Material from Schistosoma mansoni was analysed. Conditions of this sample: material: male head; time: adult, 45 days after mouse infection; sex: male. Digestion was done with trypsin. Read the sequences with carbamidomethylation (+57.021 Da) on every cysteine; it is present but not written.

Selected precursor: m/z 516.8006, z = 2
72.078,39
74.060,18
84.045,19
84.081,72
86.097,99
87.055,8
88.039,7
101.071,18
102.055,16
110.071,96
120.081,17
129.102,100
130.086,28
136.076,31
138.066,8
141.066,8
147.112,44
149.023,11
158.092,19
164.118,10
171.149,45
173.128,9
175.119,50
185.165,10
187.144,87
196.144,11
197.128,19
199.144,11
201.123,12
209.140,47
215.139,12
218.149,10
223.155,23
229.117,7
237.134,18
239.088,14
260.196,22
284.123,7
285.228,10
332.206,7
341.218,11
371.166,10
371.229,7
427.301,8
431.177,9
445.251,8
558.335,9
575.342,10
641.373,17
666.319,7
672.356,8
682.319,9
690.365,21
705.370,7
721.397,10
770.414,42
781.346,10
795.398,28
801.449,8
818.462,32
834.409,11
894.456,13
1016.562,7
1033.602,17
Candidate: TLKDSVELK 0.99
Modified residues: none
Calculated monoisotopic mass: 1031.5863 Da
Backbone bonds with an ion: 5 of 8
Ion assignments:
- 74.060: a1
- 84.045: immonium E-H2O
- 84.081: immonium K-NH3
- 86.097: immonium L/I
- 88.039: immonium D
- 102.055: immonium E
- 129.102: y1-H2O
- 130.086: y1-NH3
- 147.112: y1
- 187.144: a2
- 197.128: b2-H2O
- 215.139: b2
- 260.196: y2
- 371.229: y3-H2O
- 431.177: int. DSVE
- 575.342: y5
- 672.356: y6-H2O
- 690.365: y6
- 818.462: y7